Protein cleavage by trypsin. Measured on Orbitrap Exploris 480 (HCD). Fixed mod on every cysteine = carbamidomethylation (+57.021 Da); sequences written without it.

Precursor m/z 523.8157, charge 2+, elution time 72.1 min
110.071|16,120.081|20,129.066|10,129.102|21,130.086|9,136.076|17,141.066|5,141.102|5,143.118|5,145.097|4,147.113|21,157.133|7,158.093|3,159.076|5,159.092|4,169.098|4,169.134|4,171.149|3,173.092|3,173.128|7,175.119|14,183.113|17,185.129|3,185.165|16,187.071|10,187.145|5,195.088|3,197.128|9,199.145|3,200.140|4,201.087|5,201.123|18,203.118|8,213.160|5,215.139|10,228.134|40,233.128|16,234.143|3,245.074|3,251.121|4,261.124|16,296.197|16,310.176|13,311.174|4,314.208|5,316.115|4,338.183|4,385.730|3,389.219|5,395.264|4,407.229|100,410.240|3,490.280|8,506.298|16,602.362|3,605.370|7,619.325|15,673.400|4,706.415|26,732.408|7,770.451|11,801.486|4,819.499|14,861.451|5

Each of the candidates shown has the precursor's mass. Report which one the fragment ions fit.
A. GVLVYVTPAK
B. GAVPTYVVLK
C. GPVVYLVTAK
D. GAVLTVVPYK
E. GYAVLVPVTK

Option: D; peptide: GAVLTVVPYK.

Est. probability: 0.99
Peaks accounted for: 147.113 is y1+, 310.176 is y2+, 407.229 is y3+, 506.298 is y4+, 605.370 is y5+, 706.415 is y6+, 819.499 is y7+, 129.066 is b2+, 228.134 is b3+, 129.102 is y1-H2O+, 130.086 is y1-NH3+, 389.219 is y3-H2O+, 801.486 is y7-H2O+, 200.140 is a3+, 169.134 is VP-CO internal, 171.149 is VV-CO internal, 173.128 is TV-CO internal, 183.113 is TV-H2O internal, 185.165 is VL-CO internal, 187.145 is LT-CO internal, 197.128 is VP internal, 199.145 is VV internal, 201.123 is TV internal, 213.160 is VL internal, 215.139 is LT internal, 233.128 is PY-CO internal, 261.124 is PY internal, 296.197 is VVP internal, 314.208 is VLT internal, 136.076 is immonium Y